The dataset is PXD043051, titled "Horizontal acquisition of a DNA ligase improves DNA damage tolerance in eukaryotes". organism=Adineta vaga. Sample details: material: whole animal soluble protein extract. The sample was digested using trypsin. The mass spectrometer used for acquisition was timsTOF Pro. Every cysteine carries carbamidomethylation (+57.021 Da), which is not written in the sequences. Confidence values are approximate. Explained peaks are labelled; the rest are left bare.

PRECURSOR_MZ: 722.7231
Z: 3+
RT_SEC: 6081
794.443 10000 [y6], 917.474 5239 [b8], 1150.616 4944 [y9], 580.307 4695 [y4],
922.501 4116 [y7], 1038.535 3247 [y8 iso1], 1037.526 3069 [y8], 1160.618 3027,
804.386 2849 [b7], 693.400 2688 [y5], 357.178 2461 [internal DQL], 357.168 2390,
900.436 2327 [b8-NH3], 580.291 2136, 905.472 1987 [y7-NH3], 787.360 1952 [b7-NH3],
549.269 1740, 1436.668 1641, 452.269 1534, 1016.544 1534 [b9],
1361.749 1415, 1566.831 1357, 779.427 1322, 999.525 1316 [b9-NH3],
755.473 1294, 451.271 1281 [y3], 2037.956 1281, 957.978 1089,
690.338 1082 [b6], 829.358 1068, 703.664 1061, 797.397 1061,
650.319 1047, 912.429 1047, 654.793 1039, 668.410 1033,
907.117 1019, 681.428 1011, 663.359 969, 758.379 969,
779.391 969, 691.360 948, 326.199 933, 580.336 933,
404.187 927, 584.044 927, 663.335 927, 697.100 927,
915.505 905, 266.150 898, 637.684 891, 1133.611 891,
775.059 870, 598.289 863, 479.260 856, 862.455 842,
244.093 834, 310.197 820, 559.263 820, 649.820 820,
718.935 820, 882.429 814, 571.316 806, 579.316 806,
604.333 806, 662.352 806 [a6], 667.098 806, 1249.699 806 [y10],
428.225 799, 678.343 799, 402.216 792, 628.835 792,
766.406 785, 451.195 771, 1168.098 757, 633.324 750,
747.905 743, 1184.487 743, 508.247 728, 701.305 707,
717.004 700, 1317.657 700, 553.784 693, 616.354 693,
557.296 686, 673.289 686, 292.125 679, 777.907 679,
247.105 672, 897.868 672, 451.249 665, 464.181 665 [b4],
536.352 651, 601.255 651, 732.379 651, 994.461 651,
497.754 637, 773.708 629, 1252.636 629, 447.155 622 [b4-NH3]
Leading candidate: GYDQLLNLVLDQTIEYLR
Certainty: 0.99
Modified residues: none | Backbone bonds with an ion: 11 of 17 | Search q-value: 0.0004 | Measured neutral mass: 2165.147 Da | Residues the ladder does not order: G1-Q4, Y16-R18